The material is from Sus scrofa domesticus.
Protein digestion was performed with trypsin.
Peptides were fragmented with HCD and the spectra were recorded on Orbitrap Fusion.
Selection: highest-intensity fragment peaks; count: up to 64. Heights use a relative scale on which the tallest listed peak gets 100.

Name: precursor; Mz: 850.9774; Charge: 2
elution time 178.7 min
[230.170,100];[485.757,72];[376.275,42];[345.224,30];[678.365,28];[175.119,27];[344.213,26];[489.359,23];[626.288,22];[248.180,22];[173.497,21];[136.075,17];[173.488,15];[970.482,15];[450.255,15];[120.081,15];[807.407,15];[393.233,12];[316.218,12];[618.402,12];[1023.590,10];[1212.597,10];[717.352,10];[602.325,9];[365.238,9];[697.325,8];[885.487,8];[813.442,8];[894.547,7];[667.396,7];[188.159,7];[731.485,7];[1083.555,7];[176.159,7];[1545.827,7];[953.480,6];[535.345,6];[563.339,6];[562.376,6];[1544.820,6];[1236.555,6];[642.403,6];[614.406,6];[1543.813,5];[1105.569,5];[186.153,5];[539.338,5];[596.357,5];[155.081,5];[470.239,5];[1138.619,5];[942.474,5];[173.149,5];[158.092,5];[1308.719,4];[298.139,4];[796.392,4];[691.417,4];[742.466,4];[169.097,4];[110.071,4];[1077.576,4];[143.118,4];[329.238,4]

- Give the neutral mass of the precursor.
  1699.940 Da [(m/z − 1.00728) × 2].

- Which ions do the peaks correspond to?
  imm. Y 136.075; cleaved tag 230.170; a1 365.238; y1 376.275; b1 393.233; b2 450.255; y2 489.359; a3 535.345; b3 563.339; y3 618.402; b4 678.365; y4 731.485; b5 807.407; y5 894.547; y6 1023.590; b7 1083.555; y7 1138.619; b8 1212.597; y9 1308.719

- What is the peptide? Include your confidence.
  [TMT6plex]-YGIDEYLELK[TMT6plex], very strong, 99%
Further peaks fit a co-eluting peptide: [TMT6plex]-VLAENEYGIGLPAETAESVK[TMT6plex] (3+), giving y3 562.376; b4 642.403; y4 691.417; b6 885.487; b8 1105.569